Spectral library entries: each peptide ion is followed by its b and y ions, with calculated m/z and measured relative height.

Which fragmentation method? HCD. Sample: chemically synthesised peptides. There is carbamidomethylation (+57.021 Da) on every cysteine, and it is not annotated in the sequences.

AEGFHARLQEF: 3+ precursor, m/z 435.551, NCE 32
166.086 : 100 y1
201.087 : 25 b2
258.108 : 8 b3
385.191 : 9 b7++
405.177 : 6 b4
441.733 : 19 b8++
450.738 : 69 y7++
505.762 : 12 b9++
552.783 : 15 y9++
617.304 : 9 y10++
692.373 : 21 y5
763.410 : 75 y6
882.458 : 5 b8
900.469 : 33 y7

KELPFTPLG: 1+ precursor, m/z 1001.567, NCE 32
286.176 : 93 y3
371.229 : 32 b3
387.224 : 28 y4
468.282 : 12 b4
615.350 : 18 b5
631.345 : 60 y6
716.398 : 100 b6
744.429 : 21 y7
926.535 : 12 b8

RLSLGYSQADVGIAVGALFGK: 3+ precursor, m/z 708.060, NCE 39
147.113 : 31 y1
204.134 : 34 y2
268.166 : 11 y5++
345.700 : 7 b6++
351.203 : 56 y3
357.224 : 7 b3
389.216 : 11 b7++
464.287 : 20 y4
470.309 : 11 b4
488.764 : 6 b9++
527.330 : 39 b5
535.324 : 11 y5
546.278 : 6 b10++
592.345 : 55 y6
624.323 : 6 b12++
690.393 : 61 b6
691.414 : 45 y7
762.451 : 43 y8
777.425 : 20 b7
905.484 : 29 b8
932.556 : 35 y10
976.521 : 9 b9
1091.548 : 100 b10
1190.616 : 8 b11
1247.638 : 51 b12
1431.759 : 5 b14

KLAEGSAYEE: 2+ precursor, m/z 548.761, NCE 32
148.060 : 100 y1
242.186 : 3 b2
277.103 : 15 y2
313.223 : 7 b3
440.166 : 3 y3
442.266 : 8 b4
586.320 : 12 b6
657.357 : 92 b7
820.420 : 84 b8
949.463 : 40 b9